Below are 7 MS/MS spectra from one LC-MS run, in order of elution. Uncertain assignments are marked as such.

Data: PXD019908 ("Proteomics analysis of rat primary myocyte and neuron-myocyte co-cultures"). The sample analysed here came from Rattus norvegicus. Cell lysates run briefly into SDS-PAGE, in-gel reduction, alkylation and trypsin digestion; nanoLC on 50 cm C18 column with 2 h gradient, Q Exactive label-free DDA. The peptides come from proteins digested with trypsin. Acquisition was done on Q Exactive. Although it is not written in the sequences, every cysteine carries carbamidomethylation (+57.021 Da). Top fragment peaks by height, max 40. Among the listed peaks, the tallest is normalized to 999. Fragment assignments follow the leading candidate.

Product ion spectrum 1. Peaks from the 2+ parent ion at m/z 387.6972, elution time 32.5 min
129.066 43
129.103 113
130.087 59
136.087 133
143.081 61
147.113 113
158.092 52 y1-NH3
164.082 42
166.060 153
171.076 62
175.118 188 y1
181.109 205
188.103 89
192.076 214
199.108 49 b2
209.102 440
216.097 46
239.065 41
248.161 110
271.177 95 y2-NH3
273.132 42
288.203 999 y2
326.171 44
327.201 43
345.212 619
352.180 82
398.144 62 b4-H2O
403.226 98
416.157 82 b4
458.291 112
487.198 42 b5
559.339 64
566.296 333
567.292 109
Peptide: [Formyl]-AVCGALR (90%)
Error: -7.2 ppm; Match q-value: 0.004

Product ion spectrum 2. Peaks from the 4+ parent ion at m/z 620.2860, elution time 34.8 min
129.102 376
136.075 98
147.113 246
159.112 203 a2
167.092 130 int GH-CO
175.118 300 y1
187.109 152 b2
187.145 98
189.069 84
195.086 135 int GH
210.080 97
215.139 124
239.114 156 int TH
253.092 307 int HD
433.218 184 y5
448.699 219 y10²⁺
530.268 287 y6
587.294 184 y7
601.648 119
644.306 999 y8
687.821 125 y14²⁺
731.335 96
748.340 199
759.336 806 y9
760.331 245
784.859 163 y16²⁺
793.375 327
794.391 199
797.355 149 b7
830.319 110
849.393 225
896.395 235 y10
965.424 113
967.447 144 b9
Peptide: VSTHDQELGHLNNHHN[Deamidated]GGPGGSGR (99%)
Error: -1.3 ppm; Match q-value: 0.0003

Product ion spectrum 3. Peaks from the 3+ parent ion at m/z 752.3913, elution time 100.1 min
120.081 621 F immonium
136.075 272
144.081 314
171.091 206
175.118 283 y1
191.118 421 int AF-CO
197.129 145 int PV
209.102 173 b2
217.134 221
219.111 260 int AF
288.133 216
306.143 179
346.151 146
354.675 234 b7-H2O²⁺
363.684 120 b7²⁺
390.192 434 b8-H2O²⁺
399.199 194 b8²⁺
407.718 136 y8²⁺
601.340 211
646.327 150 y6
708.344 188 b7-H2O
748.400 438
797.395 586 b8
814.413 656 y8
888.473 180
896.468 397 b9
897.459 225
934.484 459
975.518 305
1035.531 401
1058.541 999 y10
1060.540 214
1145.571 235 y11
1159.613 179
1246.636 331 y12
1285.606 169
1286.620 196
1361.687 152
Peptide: HATPAFTAVLTSPFPASGMPVR (90%)
Error: -2.1 ppm; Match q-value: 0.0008

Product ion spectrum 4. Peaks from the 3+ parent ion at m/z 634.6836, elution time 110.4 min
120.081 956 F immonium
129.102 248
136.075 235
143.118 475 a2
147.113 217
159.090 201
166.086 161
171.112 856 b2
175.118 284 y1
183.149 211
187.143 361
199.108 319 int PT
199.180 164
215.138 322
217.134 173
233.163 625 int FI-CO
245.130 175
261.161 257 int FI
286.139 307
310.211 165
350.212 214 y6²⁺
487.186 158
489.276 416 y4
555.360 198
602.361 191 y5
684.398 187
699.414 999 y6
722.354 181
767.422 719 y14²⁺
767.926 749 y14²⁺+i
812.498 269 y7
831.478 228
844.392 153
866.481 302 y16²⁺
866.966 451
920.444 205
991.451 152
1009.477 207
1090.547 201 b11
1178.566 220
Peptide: VAPTPAGVFIDIPISNIR and a sodium ion in place of a proton (+21.982 Da), position not fixed by the fragments (40%)

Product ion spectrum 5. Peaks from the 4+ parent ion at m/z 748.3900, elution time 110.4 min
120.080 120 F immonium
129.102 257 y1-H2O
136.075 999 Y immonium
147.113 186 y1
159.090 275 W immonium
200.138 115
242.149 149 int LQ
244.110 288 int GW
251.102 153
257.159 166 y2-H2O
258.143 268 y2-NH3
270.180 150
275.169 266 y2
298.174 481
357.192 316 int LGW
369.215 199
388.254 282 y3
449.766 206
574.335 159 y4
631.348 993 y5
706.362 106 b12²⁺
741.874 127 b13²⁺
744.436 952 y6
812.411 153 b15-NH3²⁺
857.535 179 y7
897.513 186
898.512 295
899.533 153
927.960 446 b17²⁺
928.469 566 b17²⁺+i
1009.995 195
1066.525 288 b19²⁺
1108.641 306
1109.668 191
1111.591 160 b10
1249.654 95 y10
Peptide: GKQEAHFSLIHYAGTVDYNILGWLQK as its M+2 isotope (90%)
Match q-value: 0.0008

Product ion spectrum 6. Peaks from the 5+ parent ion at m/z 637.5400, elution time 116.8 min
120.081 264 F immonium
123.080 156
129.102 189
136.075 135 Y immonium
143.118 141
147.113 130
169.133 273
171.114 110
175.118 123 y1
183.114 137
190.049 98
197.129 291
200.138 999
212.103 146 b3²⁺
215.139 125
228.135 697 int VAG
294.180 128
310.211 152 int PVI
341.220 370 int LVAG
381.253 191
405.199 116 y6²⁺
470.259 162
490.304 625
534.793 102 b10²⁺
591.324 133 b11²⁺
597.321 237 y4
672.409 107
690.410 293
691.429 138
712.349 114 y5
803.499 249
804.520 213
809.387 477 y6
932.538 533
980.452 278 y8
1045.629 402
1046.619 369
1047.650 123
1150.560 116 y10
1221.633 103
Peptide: MKYPHLVAGALAASAPVIAVAGLGNPDQFFR as its M+2 isotope (90%)
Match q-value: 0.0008

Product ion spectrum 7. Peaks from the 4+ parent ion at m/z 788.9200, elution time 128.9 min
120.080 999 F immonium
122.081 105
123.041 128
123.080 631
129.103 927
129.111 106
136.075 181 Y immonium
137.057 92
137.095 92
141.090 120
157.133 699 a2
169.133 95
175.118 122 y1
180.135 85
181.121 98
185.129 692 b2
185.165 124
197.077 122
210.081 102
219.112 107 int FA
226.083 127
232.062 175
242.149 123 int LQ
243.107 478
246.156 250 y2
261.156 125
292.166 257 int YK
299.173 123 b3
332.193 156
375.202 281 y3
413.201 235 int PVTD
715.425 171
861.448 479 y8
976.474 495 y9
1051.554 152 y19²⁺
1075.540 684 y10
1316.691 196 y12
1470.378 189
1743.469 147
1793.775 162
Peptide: LANQFALYKPVTDLFLQLVDSGKVDEAR as its M+2 isotope (50%) / LANQ[Deamidated]FALYKPVTDLFLQLVDSGKVDEAR as its M+1 isotope (30%) / LAN[Deamidated]QFALYKPVTDLFLQLVDSGKVDEAR as its M+1 isotope (10%)
Either deamidation, or the instrument picked a heavier isotope.